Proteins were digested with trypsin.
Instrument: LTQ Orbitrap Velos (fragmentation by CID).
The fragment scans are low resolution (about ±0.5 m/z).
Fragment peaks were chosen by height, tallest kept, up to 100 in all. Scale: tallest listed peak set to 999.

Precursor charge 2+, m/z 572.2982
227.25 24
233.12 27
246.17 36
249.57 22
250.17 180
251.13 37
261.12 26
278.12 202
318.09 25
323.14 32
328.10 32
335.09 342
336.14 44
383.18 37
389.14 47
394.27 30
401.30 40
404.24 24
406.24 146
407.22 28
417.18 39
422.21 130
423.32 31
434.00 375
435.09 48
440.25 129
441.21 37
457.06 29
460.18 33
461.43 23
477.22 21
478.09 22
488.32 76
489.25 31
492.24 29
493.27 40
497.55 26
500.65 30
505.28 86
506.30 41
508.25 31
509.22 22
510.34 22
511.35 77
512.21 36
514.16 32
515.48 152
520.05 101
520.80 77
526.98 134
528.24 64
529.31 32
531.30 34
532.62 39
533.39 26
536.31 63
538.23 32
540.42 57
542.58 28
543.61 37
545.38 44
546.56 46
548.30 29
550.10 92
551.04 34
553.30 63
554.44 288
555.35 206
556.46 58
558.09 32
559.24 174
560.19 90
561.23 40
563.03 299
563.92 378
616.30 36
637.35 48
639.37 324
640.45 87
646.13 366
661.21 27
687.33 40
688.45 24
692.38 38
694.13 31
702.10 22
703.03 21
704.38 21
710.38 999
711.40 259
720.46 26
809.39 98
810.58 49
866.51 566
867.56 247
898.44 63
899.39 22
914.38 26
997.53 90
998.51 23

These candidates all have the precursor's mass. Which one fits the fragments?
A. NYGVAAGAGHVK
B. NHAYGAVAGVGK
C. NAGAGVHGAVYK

Answer: A
Ion types: b and y; matched: 16 for A, 4 for B and 2 for C.

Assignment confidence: confident
Fragment matches: y2+ = 246.17; a2+ = 250.17; b2-NH3+ = 261.12; b2+ = 278.12; b3-NH3+ = 318.09; b3+ = 335.09; y3+ = 383.18; a4+ = 406.24; b4-NH3+ = 417.18; y4-H2O+ = 422.21; y10++ or b4+ = 434.00; y4+ = 440.25; y4+ isotope = 441.21; a5+ = 477.22; y5-H2O+ = 493.27; b5+ = 505.28; y5+ = 511.35; y11++ = 515.48; b6-NH3+ = 559.24; b7-NH3+ = 616.30; y7+ = 639.37; y7+ isotope = 640.45; b8-NH3+ = 687.33; b8-NH3+ isotope = 688.45; b8+ = 704.38; y8+ = 710.38; y8+ isotope = 711.40; y9+ = 809.39; y9+ isotope = 810.58; y10+ = 866.51; y10+ isotope = 867.56; b10+ = 898.44; b10+ isotope = 899.39; b11+ = 997.53; b11+ isotope = 998.51